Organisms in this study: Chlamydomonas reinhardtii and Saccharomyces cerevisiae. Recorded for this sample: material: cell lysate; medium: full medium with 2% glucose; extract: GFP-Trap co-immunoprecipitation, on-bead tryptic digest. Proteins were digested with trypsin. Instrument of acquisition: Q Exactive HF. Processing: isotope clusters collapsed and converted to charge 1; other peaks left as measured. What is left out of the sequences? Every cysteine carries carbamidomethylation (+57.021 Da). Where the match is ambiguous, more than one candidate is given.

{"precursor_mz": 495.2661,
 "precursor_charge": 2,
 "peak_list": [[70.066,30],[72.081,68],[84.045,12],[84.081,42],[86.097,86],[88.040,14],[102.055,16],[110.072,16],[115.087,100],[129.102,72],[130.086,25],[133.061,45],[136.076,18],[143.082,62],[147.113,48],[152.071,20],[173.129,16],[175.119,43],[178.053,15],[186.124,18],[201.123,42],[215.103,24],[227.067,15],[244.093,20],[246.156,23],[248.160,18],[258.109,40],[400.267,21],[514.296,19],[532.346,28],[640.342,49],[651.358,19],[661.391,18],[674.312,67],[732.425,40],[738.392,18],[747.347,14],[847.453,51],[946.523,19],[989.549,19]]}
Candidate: [Carbamyl]-VDAEGKVTK (confidence 0.80); or anything else (confidence 0.20)
Measured neutral mass: 988.518 Da
Ion assignments: imm. V = 72.081, imm. E-H2O = 84.045, imm. K-NH3 = 84.081, imm. D = 88.040, imm. E = 102.055, a1 = 115.087, y1-H2O = 129.102, y1-NH3 = 130.086, b1 = 143.082, y1 = 147.113, y2 = 248.160, b2 = 258.109, y5 = 532.346, y6 = 661.391, y7 = 732.425, y8 = 847.453